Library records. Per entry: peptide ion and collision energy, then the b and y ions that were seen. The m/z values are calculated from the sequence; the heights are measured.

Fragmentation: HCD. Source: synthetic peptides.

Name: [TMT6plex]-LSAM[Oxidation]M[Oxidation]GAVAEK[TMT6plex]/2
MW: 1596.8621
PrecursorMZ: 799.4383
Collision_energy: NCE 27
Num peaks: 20
343.25 100 b1
376.28 94 y1
430.29 39 b2
501.32 39 b3
505.32 33 y2
549.28 3 y8²⁺
576.36 61 y3
628.31 5 y10²⁺
648.36 18 b4
675.42 26 y4
795.39 10 b5
803.48 30 y6
923.45 8 b7
950.52 8 y7
1022.52 13 b8
1093.56 5 b9
1097.55 4 y8
1168.59 4 y9
1222.60 12 b10
1255.62 16 y10

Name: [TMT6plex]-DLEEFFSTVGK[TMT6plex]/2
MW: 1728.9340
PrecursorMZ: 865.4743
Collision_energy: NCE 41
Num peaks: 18
345.20 100 b1
376.28 33 y1
433.30 69 y2
458.28 32 b2
532.37 35 y3
587.32 51 b3
633.41 21 y4
716.37 95 b4
720.45 33 y5
863.43 62 b5
867.51 33 y6
1010.50 20 b6
1014.58 23 y7
1097.54 18 b7
1143.62 12 y8
1198.58 13 b8
1272.67 6 y9
1385.75 4 y10

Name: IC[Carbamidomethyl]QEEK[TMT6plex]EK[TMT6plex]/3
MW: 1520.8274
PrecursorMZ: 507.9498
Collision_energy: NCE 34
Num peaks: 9
274.12 17 b2
376.28 22 y1
402.18 4 b3
431.79 38 y3²⁺
496.31 50 y4²⁺
505.32 21 y2
560.83 88 y5²⁺
624.86 100 y6²⁺
704.88 56 y7²⁺

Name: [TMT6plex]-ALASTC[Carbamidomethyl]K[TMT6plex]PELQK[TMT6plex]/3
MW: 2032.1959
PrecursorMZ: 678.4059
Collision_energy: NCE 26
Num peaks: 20
301.21 24 b1
376.28 11 y1
414.29 13 b2
422.26 5 y5²⁺
485.33 13 b3
504.33 10 y2
595.85 100 b7²⁺
600.89 8 y6²⁺
617.42 18 y3
644.38 3 b8²⁺
673.41 20 b5
680.90 8 y7²⁺
708.90 38 b9²⁺
731.43 8 y8²⁺
765.44 16 b10²⁺
774.94 26 y9²⁺
810.46 31 y10²⁺
829.47 16 b11²⁺
843.51 54 y5
867.01 34 y11²⁺

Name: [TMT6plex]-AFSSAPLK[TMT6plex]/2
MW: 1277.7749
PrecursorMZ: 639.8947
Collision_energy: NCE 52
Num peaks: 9
301.21 100 b1
376.28 69 y1
448.28 43 b2
489.36 10 y2
535.31 47 b3
586.41 31 y3
622.34 37 b4
657.45 7 y4
693.38 8 b5